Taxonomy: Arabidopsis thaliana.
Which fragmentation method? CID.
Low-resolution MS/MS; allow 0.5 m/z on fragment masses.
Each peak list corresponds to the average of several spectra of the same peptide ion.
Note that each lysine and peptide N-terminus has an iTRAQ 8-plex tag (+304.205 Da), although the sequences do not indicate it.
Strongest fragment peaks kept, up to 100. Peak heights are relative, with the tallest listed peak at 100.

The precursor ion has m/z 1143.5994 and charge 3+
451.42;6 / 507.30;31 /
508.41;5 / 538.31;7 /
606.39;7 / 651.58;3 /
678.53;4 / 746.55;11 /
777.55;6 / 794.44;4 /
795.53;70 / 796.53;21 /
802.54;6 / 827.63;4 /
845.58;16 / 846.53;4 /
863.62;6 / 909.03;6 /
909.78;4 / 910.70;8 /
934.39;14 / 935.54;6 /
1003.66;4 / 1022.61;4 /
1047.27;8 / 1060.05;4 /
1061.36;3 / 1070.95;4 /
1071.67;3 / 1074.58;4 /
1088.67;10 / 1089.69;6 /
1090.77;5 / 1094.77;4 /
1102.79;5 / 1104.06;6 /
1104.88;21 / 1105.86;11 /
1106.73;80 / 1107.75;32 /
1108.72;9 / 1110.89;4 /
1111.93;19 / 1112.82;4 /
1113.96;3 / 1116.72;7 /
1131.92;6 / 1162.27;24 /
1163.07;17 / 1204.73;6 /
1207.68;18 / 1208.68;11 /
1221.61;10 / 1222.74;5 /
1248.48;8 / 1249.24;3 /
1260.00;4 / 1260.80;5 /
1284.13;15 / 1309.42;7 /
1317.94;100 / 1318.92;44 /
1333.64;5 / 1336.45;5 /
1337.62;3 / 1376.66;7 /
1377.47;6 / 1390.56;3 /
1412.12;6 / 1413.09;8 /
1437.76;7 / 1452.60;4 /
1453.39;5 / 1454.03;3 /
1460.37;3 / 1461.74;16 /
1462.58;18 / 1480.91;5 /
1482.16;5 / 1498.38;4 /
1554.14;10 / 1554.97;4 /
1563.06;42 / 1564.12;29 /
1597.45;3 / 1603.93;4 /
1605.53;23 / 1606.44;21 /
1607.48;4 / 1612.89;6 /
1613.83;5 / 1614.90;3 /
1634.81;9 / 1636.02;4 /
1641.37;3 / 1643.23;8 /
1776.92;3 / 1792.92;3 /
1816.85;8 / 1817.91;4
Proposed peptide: SDVASVASADEFEYKDPVDGSISK (99%)
Modified residues: only the fixed ones; Molecular formula: C129[13C]21H238N35[15N]3O52; Protein: Probable phosphoglucomutase, cytoplasmic 1 (At1g23190, O49299); Position in protein: 484-507; Organism: Arabidopsis thaliana; Order not shown by the fragments: S1-D2, S5-V6, A7-D10, F12-E13, Y14-K15, P17-V18, G20-S21
Annotated peaks:
451.42  y1+
538.31  y2+
651.58  y3+
795.53  y5+
910.70  y6+
1106.73  y8+
1221.61  y9+
909.03  y11++
1047.27  y13++
1111.93  y14++
1284.13  y18++
1376.66  y20++
1461.74  y22++
507.30  b2+
606.39  b3+
863.62  b6+
1207.68  b10+
1612.89  b13+
1104.88  b15++
1162.27  b16++
1317.94  b19++
777.55  y5-H2O+
1088.67  y8-H2O+
845.58  b6-H2O+
1003.66  b8-H2O+
1074.58  b9-H2O+
508.41  b2+ isotope
796.53  y5+ isotope
846.53  b6-H2O+ isotope
1107.75  y8+ isotope
1208.68  b10+ isotope
1222.74  y9+ isotope
1613.83  b13+ isotope